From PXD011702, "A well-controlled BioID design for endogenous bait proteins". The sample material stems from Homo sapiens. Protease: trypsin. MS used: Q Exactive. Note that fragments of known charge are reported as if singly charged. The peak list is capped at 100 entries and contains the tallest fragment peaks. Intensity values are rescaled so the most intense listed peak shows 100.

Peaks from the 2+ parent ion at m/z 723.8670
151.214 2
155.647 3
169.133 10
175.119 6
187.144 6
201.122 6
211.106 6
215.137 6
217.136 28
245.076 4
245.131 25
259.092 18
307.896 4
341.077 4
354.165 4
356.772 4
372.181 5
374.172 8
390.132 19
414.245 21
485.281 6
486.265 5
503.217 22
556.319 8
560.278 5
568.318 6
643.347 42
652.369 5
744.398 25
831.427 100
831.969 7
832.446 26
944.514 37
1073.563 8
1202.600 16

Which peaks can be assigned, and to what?
- 175.12: y(1) +R
- 414.25: y(4) +PAA
- 485.28: y(5) +A
- 556.32: y(6) +A
- 643.35: y(7) +S
- 744.40: y(8) +T
- 831.43: y(9) +S
- 944.51: y(10) +I
- 1073.56: y(11) +E
- 1202.60: y(12) +E
- 245.13: b(2) +LM
- 374.17: b(3) +E
- 503.22: b(4) +E
- 217.14: a(2)
- 201.12: internal IS
- 259.09: internal EE
- 390.13: internal MEE

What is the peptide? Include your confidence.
{"LMEEISTSAAPAAR": "99%"}

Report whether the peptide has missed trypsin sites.
There are none.

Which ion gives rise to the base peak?
The ion at m/z 831.427 is y(9), corresponding to the last 9 residues (STSAAPAAR), charge 1+.

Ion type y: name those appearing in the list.
y1, y4, y5, y6, y7, y8, y9, y10, y11 and y12.

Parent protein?
E1A-binding protein p400 (EP400, Q96L91), residues 1439 to 1452.